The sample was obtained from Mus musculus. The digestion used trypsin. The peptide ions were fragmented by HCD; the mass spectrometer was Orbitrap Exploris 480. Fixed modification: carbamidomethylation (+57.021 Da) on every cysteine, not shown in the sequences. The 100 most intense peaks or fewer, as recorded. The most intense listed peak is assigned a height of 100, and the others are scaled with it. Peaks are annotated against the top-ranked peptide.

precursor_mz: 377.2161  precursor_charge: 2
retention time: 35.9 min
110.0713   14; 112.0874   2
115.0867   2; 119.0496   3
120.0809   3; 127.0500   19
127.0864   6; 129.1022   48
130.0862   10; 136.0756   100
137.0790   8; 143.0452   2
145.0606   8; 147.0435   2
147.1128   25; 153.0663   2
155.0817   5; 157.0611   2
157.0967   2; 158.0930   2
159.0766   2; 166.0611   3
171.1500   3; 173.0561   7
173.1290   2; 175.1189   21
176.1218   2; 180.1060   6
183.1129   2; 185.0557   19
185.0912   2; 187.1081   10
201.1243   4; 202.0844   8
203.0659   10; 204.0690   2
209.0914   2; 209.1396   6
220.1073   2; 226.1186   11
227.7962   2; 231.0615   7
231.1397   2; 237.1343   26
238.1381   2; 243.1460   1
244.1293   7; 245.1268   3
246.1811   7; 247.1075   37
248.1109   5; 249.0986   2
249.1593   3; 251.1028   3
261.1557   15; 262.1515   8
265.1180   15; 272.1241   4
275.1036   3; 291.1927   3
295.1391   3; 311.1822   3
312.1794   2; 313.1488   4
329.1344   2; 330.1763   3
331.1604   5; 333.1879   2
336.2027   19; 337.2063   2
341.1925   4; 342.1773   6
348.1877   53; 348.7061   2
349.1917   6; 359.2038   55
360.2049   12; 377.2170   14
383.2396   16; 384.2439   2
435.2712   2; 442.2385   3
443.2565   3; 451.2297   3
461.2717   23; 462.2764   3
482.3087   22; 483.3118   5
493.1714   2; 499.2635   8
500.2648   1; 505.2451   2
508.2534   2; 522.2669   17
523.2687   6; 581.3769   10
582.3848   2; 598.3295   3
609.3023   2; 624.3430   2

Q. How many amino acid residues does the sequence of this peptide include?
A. The peptide is 7 residues long.

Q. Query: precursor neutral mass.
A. 752.418 Da, obtained as 2 × (m/z − 1.00728).

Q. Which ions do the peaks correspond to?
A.
mz,ion
110.0713,Imm-H
129.1022,y1-H2O
130.0862,y1-NH3
145.0606,a2
147.1128,y1
173.0561,b2
244.1293,a3
246.1811,y2
272.1241,b3
291.1927,y5²⁺
348.7061,y6²⁺
377.2170,precursor²⁺
383.2396,y3
384.2439,y3 M+1
482.3087,y4
483.3118,y4 M+1
508.2534,b5
581.3769,y5
582.3848,y5 M+1

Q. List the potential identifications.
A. GDVVHVK (confidence 99%)

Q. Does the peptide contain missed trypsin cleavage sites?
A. None present.